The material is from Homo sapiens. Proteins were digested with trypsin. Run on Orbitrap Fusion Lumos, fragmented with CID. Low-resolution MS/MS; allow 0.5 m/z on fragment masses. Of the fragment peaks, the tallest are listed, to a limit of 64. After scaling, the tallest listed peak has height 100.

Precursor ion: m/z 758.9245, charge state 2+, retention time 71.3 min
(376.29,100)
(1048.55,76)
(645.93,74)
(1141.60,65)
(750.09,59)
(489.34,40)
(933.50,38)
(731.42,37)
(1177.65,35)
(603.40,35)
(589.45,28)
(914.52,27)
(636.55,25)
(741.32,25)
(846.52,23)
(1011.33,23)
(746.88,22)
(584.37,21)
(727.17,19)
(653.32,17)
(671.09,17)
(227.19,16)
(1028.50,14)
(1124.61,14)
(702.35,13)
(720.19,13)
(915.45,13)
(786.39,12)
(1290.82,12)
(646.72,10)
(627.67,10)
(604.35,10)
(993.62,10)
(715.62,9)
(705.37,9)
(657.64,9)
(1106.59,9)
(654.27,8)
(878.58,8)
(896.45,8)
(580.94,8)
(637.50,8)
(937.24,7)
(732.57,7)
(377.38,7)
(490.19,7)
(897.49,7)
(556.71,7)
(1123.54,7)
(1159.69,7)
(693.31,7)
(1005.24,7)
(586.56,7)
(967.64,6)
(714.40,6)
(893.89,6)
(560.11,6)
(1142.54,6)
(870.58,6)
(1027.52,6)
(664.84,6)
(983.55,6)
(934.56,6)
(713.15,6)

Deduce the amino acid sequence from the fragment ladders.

A precursor at m/z 758.9245 with charge 2+ means a neutral mass of 1515.834 Da.

With water plus a proton (19.018) as the starting point, the y ladder from the C-terminus reads:
y1 376.29: +357.27 = K(+229.16)
y2 489.34: +113.05 = L/I
y3 603.40: +114.06 = N
y4 731.42: +128.02 = Q
y5 846.52: +115.10 = D
y6 933.50: +86.98 = S
y7 1048.55: +115.05 = D
y8 1177.65: +129.10 = E
y9 1290.82: +113.17 = L/I
Last y ion to MH+: 226.02 = perhaps E + P, or L/I + L/I (order unknown)

b series read N-terminus first; origin at a proton (1.007):
b2 227.19: +226.18 = perhaps E + P, or L/I + L/I (order unknown)
b 584.37: +357.18 = perhaps K(+229.16)
b 786.39: +202.02 = perhaps A + M, or D + S, or T + T (order unknown)
b 914.52: +128.13 = Q
b 1028.50: +113.98 = N
b 1141.60: +113.10 = L/I
From the last b ion to the whole peptide (MH+ - H2O): 357.23 = K(+229.16)

Combined: [226.18]LEDSDQNLK(+229.16). These steps give only the mass of each gap. Any L could be I.

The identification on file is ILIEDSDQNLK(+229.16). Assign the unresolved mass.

The gap of 226.18 is IL, calculated 226.168.
Calculated mass 1515.835 Da; observed 1515.834 Da.

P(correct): 99%
Ion assignments: y1+ at 376.29; y7+ at 1048.55; y9++ at 645.93; b10+ at 1141.60; precursor-H2O++ at 750.09; y2+ at 489.34; y6+ at 933.50; y4+ at 731.42; y8+ at 1177.65; y3+ at 603.40; y8++ at 589.45; b8+ at 914.52; y5+ at 846.52; b5+ at 584.37; b6-H2O+ at 653.32; b2+ at 227.19; b9+ at 1028.50; b10-NH3+ at 1124.61; y10++ at 702.35; b8+ 13C at 915.45; b7+ at 786.39; y9+ at 1290.82; y3+ 13C at 604.35; b6-H2O+ 13C at 654.27; b8-H2O+ at 896.45; y4+ 13C at 732.57; y1+ 13C at 377.38; y2+ 13C at 490.19; b10-H2O+ at 1123.54; y8-H2O+ at 1159.69; y4-NH3+ at 714.40; b10+ 13C at 1142.54; y6+ 13C at 934.56